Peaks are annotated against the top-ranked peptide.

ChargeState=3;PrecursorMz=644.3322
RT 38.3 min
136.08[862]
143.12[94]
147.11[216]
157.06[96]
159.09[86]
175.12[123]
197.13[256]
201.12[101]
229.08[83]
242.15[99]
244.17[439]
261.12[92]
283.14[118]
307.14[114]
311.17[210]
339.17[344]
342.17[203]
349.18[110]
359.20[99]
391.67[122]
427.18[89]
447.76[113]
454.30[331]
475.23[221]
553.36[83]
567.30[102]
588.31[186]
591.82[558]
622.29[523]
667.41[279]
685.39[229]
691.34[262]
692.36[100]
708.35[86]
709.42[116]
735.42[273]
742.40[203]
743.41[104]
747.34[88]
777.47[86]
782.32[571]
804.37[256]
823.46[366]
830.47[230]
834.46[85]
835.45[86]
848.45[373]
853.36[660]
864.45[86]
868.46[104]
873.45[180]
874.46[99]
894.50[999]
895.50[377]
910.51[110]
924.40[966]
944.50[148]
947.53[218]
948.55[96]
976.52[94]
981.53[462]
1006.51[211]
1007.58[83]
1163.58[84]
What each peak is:
175.12  y1
349.18  y3
622.29  y5
782.32  y6
391.67  y6 2+
853.36  y7
427.18  y7 2+
924.40  y8
873.45  y16 2+
709.42  b7
823.46  b8
894.50  b9
447.76  b9 2+
1007.58  b10
Best match: KGPLELANALAAC(cam)C(cam)LSSR
Conf.: firm, 99%
Also possible: none
Molecular formula: C80H139N25O26S2
Precursor error: -0.9 ppm
Intensity explained: 34%
Organism: Homo sapiens
Neutral mass: 1929.975 Da

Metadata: In terms of species, the sample is from Homo sapiens. Sample details: run type: fraction series; strain: MHCC97H; material: cells; health: hepatocellular carcinoma; method: Q Exactive, data-dependent LC-MS/MS; fraction: fraction 19. Note that fragmentation was by HCD.